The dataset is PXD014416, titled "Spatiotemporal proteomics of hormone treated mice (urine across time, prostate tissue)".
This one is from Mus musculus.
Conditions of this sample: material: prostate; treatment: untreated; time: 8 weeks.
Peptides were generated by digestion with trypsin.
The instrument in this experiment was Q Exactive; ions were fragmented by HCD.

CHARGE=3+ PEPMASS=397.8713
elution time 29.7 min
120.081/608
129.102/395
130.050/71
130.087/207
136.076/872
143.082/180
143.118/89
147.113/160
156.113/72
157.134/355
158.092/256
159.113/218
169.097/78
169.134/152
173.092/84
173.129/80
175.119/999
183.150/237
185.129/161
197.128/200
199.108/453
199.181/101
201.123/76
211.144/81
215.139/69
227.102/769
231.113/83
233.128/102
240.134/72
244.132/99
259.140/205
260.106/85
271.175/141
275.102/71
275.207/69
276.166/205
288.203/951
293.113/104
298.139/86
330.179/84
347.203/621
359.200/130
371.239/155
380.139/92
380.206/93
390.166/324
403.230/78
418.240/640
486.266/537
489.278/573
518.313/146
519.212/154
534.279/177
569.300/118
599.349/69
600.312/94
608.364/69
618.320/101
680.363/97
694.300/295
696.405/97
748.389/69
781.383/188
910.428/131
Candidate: LAPEYEAAATR, 99%
Molecular formula: C52H82N14O18; Error: -0.9 ppm; Share of listed intensity explained: 42%; Backbone bonds with an ion: 9 of 10; Source protein: Protein disulfide-isomerase A3 (Pdia3, P27773); Organism: Mus musculus; Observed mass: 1190.592 Da; Order taken from the database: L1-A2
Annotation: 136.076 (imm Y), 157.134 (a2), 158.092 (y1-NH3), 175.119 (y1), 185.129 (b2), 259.140 (y2-NH3), 276.166 (y2), 298.139 (internal-APE), 330.179 (y3-NH3), 347.203 (y3), 390.166 (internal-PEY), 418.240 (y4), 489.278 (y5), 519.212 (internal-PEYE), 600.312 (y6-H2O), 618.320 (y6), 781.383 (y7), 910.428 (y8)